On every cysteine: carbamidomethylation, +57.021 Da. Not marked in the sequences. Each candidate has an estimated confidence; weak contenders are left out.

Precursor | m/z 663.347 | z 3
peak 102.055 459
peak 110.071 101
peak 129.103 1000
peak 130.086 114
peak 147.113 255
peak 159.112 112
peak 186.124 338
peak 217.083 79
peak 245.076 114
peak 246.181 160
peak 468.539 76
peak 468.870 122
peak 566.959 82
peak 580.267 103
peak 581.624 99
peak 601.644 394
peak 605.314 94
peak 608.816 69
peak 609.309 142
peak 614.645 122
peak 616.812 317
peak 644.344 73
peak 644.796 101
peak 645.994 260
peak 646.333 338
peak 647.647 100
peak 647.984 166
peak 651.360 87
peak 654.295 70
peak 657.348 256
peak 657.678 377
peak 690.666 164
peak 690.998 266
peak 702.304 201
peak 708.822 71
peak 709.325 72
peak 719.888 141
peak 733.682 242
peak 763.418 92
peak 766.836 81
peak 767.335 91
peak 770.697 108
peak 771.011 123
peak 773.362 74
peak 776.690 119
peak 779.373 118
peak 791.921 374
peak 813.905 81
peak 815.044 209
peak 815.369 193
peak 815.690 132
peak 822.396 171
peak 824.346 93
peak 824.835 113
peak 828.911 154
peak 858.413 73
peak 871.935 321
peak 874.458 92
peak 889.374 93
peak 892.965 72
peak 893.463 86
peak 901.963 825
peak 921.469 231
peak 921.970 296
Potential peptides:
  GKGYGSHESAGGRGDKVVVK (prob. 0.90)
Formula: C84H138N28O28
Cleavages seen: 10 of 19
Stretches of unproven order: G3-Y4, E8-D15, K16-V17
Explained peaks:
147.113	y1
246.181	y2
651.360	y13^2
719.888	y14^2
763.418	y15^2
791.921	y16^2
901.963	y18^2
601.644	y18^3
644.344	y19^3
186.124	b2
708.822	b15^2
822.396	b17^2
871.935	b18^2
921.469	b19^2
129.103	y1-H2O
130.086	y1-NH3
892.965	y18-H2O^2
657.348	prec-H2O^3
657.678	prec-NH3^3
102.055	Imm-E
110.071	Imm-H
709.325	b15^2 13C
893.463	y18-H2O^2 13C
921.970	b19^2 13C

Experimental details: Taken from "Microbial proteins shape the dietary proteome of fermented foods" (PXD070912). Conditions of this sample: material: tempeh; extract: SDS lysate, S-Trap tryptic peptides. Peptides were produced with trypsin as the protease. Data were collected with HCD fragmentation on Orbitrap Exploris 480.